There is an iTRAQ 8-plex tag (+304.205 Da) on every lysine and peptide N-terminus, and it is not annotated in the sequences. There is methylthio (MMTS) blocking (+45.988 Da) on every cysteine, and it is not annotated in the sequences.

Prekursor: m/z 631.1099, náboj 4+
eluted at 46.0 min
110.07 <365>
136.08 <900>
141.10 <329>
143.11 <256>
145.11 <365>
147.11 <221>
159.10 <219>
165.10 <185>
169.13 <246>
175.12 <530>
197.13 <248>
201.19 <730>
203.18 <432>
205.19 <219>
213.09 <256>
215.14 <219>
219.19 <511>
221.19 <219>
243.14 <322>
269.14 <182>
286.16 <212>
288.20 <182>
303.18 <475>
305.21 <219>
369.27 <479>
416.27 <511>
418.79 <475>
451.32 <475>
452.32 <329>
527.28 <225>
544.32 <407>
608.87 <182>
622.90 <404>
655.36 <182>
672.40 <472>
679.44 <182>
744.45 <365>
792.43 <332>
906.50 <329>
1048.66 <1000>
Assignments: [(175.12, "y1"), (303.18, "y2"), (416.27, "y3"), (544.32, "y4"), (418.79, "b2^2"), (1048.66, "b4"), (622.90, "b6^2"), (679.44, "b7^2"), (527.28, "y4-NH3"), (655.36, "y5-NH3"), (305.21, "tag ion")]
Leading candidate: KVPDPVLEESFQQLQR (99%)
Modified residues: only the fixed ones | Chemical formula: C99[13C]14H185N29[15N]2O33 | Calculated mass: 2520.4161 Da | Matched intensity: 32% | Protein match: Periplakin (PPL, O60437) | Taxon: Homo sapiens | Order not fixed by the main ion series: K1-V2, P3-D4, P5-V6, E8-Q12

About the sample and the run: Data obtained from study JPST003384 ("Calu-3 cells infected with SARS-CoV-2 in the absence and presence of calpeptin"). Sample source (organism): Homo sapiens. The peptides result from digestion with trypsin. Spectra from TripleTOF 5600.